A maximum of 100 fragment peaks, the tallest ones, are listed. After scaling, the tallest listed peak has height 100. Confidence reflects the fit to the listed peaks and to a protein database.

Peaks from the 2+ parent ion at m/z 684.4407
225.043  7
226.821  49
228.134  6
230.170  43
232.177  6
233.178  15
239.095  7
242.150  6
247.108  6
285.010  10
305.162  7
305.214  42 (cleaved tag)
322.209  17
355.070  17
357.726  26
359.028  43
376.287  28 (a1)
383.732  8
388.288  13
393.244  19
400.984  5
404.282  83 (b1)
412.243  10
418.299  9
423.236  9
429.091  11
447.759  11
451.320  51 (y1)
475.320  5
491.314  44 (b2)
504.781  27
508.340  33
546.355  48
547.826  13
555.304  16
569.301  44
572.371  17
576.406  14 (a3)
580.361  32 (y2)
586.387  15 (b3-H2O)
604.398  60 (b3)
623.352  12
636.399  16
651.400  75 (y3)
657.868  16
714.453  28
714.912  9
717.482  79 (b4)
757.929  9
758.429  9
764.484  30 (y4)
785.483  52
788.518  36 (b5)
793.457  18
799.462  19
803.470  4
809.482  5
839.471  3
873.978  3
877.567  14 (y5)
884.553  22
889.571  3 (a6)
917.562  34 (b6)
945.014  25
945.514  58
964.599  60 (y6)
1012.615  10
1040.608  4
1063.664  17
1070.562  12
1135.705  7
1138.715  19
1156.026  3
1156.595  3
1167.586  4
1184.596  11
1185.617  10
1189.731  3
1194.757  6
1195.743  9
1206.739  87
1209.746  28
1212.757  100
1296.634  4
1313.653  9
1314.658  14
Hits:
1) (+304.21)-VSLIAEK(+304.21) [99%]
Bond coverage: 6 of 6; Protein match: Calcineurin-like phosphoesterase domain-containing protein (Bd0054, Q6MRM2); Taxon: Bdellovibrio bacteriovorus
Looks chimeric with: (+304.21)-K(+304.21)ENNYGLSITFR [z=3] - y3 423.236, y5 623.352, y7 793.457, y9 1070.562, y11 1313.653

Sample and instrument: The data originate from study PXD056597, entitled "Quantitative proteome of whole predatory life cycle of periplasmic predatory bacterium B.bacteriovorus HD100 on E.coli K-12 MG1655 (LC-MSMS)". The material is from Bdellovibrio bacteriovorus HD100. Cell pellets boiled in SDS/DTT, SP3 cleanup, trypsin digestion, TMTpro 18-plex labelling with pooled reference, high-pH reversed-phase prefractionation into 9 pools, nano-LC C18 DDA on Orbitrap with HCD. Enzyme: trypsin. Data acquired on Orbitrap Fusion Lumos.